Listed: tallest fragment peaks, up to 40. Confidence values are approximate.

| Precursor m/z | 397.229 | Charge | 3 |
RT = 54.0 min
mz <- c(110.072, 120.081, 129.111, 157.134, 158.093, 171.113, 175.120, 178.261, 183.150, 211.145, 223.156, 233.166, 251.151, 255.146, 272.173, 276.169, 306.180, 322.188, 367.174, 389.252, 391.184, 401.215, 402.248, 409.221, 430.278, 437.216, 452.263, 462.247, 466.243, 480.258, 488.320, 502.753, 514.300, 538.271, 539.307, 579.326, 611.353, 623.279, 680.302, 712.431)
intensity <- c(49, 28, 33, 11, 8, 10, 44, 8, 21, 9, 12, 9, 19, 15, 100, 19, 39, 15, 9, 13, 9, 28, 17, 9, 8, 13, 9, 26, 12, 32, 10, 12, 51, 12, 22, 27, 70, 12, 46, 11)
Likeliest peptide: IAHSAVPLEPR (confidence 99%)
Mods: none
Monoisotopic mass: 1188.6615 Da
Backbone bonds with an ion: 8 of 10
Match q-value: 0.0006
Observed mass: 1188.665 Da
What each peak is: imm H at 110.07, a2 at 157.13, y1-NH3 at 158.09, int AV at 171.11, y1 at 175.12, int PL-CO at 183.15, int PL at 211.15, y2-NH3 at 255.15, y2 at 272.17, y5++ at 306.18, b3 at 322.19, int AHSA at 367.17, y3 at 401.22, b4 at 409.22, a5 at 452.26, b5-H2O at 462.25, b5 at 480.26, y4 at 514.30, b6 at 579.33, y5 at 611.35

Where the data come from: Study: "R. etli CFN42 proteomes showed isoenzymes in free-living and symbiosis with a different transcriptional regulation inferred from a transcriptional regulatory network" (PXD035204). organism=Rhizobium etli CFN 42. The sample: strain: CFN42; material: free-living cells; setting: free-living culture; time: 6 h growth; medium: minimal medium with ammonium chloride and succinate. Protease used: trypsin. The mass spectrometer used was LTQ, with HCD as the fragmentation method.